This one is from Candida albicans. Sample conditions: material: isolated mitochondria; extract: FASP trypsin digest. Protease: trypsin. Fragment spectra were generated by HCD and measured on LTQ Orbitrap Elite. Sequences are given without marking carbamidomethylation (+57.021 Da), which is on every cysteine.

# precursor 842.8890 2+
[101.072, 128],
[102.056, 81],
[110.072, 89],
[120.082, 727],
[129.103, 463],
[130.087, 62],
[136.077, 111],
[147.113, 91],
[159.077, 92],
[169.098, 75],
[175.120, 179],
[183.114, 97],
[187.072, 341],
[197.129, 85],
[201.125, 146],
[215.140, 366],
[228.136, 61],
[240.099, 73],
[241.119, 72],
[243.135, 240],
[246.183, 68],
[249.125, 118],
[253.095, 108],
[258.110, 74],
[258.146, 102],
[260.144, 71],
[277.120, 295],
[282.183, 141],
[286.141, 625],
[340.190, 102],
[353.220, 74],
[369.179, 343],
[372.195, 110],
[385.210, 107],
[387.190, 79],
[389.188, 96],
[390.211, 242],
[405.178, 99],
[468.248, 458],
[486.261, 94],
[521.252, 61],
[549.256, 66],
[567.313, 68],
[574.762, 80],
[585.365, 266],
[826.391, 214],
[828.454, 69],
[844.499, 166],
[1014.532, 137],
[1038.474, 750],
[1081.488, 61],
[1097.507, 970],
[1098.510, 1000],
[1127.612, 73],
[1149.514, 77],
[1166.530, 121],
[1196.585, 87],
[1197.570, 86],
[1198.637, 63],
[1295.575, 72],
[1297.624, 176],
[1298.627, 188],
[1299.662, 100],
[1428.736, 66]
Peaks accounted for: 175.120 is y1 +R, 521.252 is y4 +NTM, 826.391 is y7 +SAF, 1038.474 is y9 +PD, 1166.530 is y10 +Q, 1295.575 is y11 +E, 243.135 is b2 +EI, 1149.514 is y10-NH3, 574.762 is y10-H2O 2+, 372.195 is b3-H2O, 102.056 is a1, 215.140 is a2, 405.178 is int. FEQ, 101.072 is Q immonium, 120.082 is F immonium
Best candidate: EIFEQPDSAFNTMR [0.99]
Mods: none | Elemental formula: C73H109N19O25S | Error: +4.3 ppm | Explained intensity: 28% | Bond coverage: 7 of 13 | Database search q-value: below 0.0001 | Order not fixed by the main ion series: E1-I2, P6-D7, S8-F10, N11-M13